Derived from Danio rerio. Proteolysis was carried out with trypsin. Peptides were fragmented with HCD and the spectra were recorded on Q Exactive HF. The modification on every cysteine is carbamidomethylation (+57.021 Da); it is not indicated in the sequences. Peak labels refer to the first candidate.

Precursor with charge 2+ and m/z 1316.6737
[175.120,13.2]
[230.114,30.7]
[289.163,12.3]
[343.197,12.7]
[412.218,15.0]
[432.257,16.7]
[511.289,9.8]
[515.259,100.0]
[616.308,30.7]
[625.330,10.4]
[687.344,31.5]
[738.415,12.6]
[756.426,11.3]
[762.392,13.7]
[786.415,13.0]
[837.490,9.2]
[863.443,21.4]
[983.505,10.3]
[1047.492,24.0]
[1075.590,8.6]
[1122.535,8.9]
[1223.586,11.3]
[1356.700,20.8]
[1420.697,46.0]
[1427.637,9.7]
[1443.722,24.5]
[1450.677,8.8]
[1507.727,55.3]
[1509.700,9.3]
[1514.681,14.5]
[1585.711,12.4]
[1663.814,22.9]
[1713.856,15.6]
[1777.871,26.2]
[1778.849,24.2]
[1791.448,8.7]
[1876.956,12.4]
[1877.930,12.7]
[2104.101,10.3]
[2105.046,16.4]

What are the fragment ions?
{"y1": 175.120, "y2": 289.163, "y4": 515.259, "y5": 616.308, "y6": 687.344, "y7": 786.415, "y9": 1047.492, "y12": 1420.697, "y13": 1507.727, "y15": 1663.814, "y16": 1777.871, "b2": 230.114, "b3": 343.197, "b8": 756.426, "y12-CH4SO": 1356.700, "y13-CH4SO": 1443.722, "y16-CH4SO": 1713.856, "b4-H2O": 412.218, "b5-H2O": 511.289, "b7-H2O": 625.330, "b8-H2O": 738.415, "b9-H2O": 837.490}

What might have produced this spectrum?
TQLSVGGLVNGVSPYINM(ox)VATPENR, 99%
Probable co-eluting peptide: LTAPASLNAHVSPVCLAEASDNFASGM(ox)TCVTSGWGVTR (3+, m/z 1317.63): y4 432.257, y7 762.392, y8 863.443, b11 1075.590, y10 1122.535, y11 1223.586, y13 1427.637, y14 1514.681, y15 1585.711, b21 2105.046